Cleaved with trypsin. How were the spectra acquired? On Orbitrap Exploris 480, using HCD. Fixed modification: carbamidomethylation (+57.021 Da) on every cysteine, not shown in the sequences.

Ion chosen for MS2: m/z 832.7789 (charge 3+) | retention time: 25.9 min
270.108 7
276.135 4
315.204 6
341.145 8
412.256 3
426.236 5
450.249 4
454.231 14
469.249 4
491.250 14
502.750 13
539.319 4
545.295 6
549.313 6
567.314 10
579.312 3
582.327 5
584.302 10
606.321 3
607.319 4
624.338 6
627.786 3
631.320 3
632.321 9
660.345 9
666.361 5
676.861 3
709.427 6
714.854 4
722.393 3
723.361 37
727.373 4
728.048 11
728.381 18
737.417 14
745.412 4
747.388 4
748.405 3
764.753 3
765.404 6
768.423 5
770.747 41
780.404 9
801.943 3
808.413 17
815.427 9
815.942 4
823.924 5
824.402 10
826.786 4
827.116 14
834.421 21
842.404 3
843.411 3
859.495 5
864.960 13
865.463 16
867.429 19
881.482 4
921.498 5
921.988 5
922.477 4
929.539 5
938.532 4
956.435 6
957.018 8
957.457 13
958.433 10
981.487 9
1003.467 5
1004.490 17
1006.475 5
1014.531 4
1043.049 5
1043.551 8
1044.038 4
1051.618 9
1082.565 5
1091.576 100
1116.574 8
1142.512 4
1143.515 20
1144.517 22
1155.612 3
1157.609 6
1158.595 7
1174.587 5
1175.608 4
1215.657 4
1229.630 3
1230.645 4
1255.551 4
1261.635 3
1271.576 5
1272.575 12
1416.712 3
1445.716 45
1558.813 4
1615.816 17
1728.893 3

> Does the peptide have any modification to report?
None.

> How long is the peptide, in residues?
25 amino acid residues.

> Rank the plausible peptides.
SVKPGDALIGLPSSGLHSNGYSLAR
P(correct): 99%

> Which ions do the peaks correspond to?
mz,ion
270.108,int PGD
315.204,b3
341.145,int PGDA
412.256,b4
454.231,int PGDAL
502.750,y9^2
567.314,int PGDALI
584.302,b6
631.320,y12^2
666.361,y6
714.854,y14-17^2
723.361,y14^2
728.048,y22^3
728.381,y22^3 M+1
768.423,b8
770.747,y23^3
780.404,y7
808.413,y16^2
826.786,precursor-18^3
827.116,precursor-17^3
864.960,y17^2
865.463,y17^2 M+1
867.429,y8
921.498,y18^2
938.532,b10
957.018,y19^2
1004.490,y9
1014.531,y20^2
1043.049,y21^2
1043.551,y21^2 M+1
1051.618,b11
1082.565,y22-18^2
1091.576,y22^2
1155.612,y23^2
1174.587,y11
1261.635,y12
1445.716,y14
1558.813,y15
1615.816,y16
1728.893,y17